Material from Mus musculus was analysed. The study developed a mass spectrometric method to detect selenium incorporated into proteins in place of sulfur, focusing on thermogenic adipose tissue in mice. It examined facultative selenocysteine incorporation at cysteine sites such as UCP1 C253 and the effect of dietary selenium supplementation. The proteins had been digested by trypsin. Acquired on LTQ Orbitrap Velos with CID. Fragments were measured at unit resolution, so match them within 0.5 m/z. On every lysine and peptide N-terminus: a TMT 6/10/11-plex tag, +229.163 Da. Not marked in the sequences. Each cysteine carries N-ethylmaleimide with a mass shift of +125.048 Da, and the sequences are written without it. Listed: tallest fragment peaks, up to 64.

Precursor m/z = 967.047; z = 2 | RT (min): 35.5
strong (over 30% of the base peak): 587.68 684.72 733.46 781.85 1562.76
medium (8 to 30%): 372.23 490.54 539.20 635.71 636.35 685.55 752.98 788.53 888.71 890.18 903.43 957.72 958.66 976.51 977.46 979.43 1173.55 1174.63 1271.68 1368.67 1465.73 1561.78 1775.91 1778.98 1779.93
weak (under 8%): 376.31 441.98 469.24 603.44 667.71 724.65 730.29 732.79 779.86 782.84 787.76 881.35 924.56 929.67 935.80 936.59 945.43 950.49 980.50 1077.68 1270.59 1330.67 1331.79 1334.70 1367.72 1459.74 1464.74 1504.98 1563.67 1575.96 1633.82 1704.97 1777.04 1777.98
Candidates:
#1 AAPPPPPPPPPLESSPR	0.98
Mods: only the fixed ones
Bonds covered: 8 of 16
Source protein: E3 ubiquitin-protein ligase UBR4 (Ubr4, A2AN08)
Location: 606-622
Peak labels:
y15++ 781.85
y13++ 684.72
y11++ 587.68
y10++ 539.20
y9++ 490.54
b2 372.23
y15 1561.78
y11 1173.55
y9 979.43
b8-H2O 936.59
y8++ 441.98
a15 1633.82
y14 1464.74
y13 1367.72
y9 13C 980.50
y12 1270.59
b3 469.24